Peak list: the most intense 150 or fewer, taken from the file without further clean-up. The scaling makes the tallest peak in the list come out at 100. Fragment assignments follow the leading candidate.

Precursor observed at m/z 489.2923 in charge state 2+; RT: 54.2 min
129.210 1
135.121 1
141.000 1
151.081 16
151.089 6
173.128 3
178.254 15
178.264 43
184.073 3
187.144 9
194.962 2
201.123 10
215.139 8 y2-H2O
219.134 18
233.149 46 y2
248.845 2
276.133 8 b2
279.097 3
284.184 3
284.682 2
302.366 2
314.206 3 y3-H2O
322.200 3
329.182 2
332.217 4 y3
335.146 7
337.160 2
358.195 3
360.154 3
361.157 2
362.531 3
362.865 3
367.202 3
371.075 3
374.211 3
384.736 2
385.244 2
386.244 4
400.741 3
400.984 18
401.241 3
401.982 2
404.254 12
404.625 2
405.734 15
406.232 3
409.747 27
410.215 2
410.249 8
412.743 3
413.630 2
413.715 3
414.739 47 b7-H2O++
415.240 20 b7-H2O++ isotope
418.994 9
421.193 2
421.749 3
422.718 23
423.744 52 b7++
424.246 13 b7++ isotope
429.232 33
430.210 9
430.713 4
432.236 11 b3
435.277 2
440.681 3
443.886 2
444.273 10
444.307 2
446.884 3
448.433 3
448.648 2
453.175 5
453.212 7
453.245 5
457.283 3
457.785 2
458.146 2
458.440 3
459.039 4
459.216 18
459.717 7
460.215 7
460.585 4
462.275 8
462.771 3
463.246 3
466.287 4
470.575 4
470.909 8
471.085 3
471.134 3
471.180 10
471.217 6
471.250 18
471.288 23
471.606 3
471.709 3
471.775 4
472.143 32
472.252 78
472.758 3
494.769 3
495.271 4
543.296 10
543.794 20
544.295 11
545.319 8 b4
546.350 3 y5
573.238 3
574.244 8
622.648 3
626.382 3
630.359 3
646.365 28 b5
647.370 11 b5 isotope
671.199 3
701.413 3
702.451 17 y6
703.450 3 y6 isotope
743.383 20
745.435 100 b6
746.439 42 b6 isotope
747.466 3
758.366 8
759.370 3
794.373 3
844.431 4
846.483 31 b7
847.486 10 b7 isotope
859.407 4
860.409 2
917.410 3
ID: FQRLTVTI
Confidence: 99%
Formula: C45H76N12O12 | Matched intensity: 37% | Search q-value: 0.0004 | Source protein: Phospholipid-transporting ATPase ABCA3 (ABCA3, Q99758) | Location: 235-242 | Neutral mass: 976.570 Da | Order not shown by the fragments: F1-Q2

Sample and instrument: Organism(s): Homo sapiens. Experimental condition: material: brain tumor tissue; clinical group: medulloblastoma; extract: HLA class I immunoprecipitation (W6/32). No protease step here; the peptides were measured undigested. Spectra were acquired by CID fragmentation; the instrument was Orbitrap Fusion Lumos.